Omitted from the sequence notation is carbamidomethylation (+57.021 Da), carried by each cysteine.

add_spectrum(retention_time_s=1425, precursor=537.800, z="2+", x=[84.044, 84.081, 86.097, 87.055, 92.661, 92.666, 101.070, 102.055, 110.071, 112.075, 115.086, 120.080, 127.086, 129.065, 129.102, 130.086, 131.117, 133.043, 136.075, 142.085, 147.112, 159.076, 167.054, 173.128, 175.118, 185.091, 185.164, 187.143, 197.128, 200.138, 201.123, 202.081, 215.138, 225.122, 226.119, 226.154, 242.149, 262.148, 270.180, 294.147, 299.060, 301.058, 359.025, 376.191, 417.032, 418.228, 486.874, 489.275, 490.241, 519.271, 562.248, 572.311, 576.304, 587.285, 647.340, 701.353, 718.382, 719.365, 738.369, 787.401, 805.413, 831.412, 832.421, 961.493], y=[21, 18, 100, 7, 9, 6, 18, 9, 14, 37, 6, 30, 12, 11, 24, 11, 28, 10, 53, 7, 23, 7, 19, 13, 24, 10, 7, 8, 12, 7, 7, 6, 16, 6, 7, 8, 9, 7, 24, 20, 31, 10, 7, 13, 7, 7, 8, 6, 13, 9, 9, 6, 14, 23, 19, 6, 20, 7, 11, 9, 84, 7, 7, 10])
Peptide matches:
- LK[+27.9949]SAASLNSR - low
- [+27.9949]-LKSAASLNSR - very low
Localization is not certain.
Fragment matches for the leading candidate:
imm L/I: 86.097
imm N: 87.055
y1: 175.118
y2: 262.148
b2: 270.180
y3: 376.191
y4: 489.275
y5: 576.304
y6: 647.340
y7-NH3: 701.353
y7: 718.382
y8-H2O: 787.401
y8: 805.413
y9: 961.493

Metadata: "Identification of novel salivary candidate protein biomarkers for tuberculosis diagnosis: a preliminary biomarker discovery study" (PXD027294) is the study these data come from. Organism(s): Homo sapiens. The sample: material: saliva. Cleavage enzyme: trypsin. Run on Q Exactive, fragmented with HCD.